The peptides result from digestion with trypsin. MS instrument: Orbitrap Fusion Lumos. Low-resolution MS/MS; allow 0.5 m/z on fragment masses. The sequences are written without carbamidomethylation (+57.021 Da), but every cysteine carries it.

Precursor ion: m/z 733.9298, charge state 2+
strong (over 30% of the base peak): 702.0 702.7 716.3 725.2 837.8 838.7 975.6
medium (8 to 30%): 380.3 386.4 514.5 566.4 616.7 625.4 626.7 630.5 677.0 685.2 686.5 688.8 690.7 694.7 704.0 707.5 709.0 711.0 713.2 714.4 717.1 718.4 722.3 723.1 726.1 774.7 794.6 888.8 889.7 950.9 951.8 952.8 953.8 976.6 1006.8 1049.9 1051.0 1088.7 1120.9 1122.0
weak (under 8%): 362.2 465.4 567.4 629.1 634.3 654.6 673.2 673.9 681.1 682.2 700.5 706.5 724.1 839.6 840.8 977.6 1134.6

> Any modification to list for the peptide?
Yes - oxidation on M1.

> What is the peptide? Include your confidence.
M(+15.99)AQAVLPIIKPGGR
Reliability: confident

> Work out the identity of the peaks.
- y4, 386.4
- y5, 514.5
- y8, 837.8
- y9, 950.9
- y10, 1049.9
- y11, 1120.9
- b6, 630.5
- p-18^2+, 725.2
- y8 isotope, 838.7
- y10 isotope, 1051.0
- y11 isotope, 1122.0